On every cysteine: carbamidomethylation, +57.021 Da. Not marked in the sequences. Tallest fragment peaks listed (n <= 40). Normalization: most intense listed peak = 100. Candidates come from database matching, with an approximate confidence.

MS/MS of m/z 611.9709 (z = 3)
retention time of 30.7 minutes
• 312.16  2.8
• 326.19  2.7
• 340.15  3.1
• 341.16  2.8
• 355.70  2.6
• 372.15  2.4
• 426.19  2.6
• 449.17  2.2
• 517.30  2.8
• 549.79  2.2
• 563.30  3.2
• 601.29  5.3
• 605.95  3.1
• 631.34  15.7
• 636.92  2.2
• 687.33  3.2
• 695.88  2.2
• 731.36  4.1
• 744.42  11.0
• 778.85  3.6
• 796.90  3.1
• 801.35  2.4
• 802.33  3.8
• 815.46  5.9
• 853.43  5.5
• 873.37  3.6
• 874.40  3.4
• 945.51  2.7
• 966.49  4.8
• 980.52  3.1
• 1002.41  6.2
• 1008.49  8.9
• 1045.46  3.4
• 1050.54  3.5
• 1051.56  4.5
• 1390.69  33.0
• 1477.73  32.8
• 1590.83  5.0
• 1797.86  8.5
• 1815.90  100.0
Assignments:
340.15 b_3-NH3
372.15 internal NEQ
426.19 b_4-H2O
517.30 y_4
631.34 y_5
687.33 y_12-NH3 2+
744.42 y_6
815.46 y_7
853.43 y_15 2+
966.49 y_8
1002.41 b_9-NH3
1390.69 y_12
1477.73 y_13
1590.83 y_14
Top candidate: QDISPQQAEALNEQLK + a sodium ion in place of a proton (+21.982 Da) (site open)
Confidence: highly likely
Protein match: Small ribosomal subunit protein bS6 (rpsF, B8GVN6) | Residues: 12-27 | Protein's organism: Caulobacter vibrioides | Neutral mass: 1832.891 Da

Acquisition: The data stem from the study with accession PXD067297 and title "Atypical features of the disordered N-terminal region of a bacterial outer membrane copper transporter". The sample was obtained from Caulobacter vibrioides NA1000. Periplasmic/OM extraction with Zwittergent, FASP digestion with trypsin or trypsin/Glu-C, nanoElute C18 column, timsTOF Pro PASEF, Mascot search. Recorded for this sample: strain: NA1000; medium: PYE. The proteins had been digested by trypsin. The mass spectrometer was timsTOF Pro.